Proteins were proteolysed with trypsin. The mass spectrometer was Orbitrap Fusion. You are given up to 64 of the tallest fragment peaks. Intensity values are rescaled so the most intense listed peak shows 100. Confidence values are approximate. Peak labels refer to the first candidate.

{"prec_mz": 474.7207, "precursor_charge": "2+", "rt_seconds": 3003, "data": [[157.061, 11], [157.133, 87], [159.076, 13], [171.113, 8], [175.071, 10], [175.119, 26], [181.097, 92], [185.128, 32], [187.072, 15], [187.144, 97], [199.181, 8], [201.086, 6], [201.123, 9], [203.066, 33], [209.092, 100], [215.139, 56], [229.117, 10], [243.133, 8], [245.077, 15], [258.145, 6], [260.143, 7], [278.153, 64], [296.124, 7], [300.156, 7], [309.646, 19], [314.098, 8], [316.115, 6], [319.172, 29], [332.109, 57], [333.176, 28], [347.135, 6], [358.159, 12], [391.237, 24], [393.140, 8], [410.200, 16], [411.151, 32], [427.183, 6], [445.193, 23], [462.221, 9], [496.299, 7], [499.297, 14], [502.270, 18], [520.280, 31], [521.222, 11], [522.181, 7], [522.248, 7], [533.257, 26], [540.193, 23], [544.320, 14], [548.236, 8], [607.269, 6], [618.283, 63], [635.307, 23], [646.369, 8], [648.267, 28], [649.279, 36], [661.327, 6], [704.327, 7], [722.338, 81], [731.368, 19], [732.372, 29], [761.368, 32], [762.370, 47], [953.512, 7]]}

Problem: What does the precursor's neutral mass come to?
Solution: 947.427 Da, where the mass equals 2 times (m/z − 1.00728).

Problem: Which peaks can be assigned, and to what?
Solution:
278.153  y2 +MK
391.237  y3 +L
520.280  y4 +E
635.307  y5 +D
722.338  y6 +S
410.200  y7++ +P
260.143  y2-H2O
502.270  y4-H2O
618.283  y5-NH3
309.646  y5-NH3++
704.327  y6-H2O
209.092  b2-H2O
296.124  b3-H2O
411.151  b4-H2O
540.193  b5-H2O
314.098  SDE-H2O internal
332.109  SDE internal
358.159  DEL internal
445.193  SDEL internal

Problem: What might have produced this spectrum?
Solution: EPSDELMK - firm
Likely interfering peptide: ALIDAEGEK (2+), giving b2 185.128, y3 333.176, y4 462.221, y5 533.257, y7 761.368